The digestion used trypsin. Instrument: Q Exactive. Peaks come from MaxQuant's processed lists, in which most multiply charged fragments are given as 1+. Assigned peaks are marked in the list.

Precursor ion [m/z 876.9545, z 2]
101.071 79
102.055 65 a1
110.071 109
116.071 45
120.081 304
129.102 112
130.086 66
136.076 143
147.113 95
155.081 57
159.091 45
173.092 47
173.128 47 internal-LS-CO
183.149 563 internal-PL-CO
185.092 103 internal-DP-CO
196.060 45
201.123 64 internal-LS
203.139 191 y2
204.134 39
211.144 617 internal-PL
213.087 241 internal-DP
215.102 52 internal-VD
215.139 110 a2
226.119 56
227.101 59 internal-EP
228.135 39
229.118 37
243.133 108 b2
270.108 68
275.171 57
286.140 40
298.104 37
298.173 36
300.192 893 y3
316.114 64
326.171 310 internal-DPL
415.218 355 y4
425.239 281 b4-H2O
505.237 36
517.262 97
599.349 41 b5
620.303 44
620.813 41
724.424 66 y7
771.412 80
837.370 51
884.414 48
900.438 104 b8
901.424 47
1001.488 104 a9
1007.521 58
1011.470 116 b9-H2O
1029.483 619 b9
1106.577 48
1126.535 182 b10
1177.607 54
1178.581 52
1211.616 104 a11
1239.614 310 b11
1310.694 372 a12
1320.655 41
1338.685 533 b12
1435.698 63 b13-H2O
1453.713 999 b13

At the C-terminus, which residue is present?
A = alanine.

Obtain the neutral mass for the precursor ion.
Multiplying (m/z − 1.00728) by 2 gives a neutral mass of 1751.894 Da.

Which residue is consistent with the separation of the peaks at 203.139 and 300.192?
Measured gap 97.053 versus residue mass 97.053: a match to proline (P).

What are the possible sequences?
#1 ELLSRGDEEPLVDPLA	99%

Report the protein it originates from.
Prolow-density lipoprotein receptor-related protein 1 isoform X1 (lrp1aa, A0AC58GRC7), residues 4563 to 4578.

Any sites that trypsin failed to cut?
Missed after R5; count 1.